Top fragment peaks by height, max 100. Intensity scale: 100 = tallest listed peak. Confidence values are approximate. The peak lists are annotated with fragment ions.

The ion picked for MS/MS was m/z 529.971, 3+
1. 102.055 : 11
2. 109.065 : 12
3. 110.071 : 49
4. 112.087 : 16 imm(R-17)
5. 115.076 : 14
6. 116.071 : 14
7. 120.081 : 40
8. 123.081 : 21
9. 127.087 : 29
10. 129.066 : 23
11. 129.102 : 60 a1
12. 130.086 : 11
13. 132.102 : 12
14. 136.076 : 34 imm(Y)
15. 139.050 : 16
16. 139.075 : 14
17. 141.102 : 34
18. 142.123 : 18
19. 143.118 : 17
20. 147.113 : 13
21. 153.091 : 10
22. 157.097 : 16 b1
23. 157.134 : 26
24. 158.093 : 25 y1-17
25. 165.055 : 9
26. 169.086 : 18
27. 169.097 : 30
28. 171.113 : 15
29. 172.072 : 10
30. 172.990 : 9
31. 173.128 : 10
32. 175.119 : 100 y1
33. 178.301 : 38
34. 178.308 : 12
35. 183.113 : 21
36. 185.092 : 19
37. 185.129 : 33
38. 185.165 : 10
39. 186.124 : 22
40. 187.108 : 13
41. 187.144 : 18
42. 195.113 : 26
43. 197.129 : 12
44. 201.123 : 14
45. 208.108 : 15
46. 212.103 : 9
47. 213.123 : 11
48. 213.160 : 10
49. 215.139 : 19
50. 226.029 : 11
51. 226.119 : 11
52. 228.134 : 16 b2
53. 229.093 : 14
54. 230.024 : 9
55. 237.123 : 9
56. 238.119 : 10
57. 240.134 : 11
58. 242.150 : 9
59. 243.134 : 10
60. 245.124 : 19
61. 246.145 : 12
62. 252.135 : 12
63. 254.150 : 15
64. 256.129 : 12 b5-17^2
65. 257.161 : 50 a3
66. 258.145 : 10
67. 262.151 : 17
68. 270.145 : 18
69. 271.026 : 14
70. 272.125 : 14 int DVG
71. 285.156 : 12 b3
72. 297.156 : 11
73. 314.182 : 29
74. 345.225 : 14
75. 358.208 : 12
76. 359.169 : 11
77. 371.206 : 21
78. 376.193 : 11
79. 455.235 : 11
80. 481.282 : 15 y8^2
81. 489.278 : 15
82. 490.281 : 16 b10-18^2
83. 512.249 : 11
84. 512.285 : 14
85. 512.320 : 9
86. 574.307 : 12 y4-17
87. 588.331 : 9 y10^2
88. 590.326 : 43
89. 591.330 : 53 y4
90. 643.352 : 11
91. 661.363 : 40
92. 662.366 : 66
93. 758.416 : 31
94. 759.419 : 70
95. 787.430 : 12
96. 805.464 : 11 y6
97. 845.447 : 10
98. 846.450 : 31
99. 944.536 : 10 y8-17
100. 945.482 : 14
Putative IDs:
1. [Carbamyl]-IAGKDVGVITPYRR (uncertain, 45%)
2. IAGK[Carbamyl]DVGVITPYRR (uncertain, 45%)

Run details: Species: Scylla paramamosain. enzyme=trypsin. Run on Orbitrap Fusion Lumos, fragmented with HCD.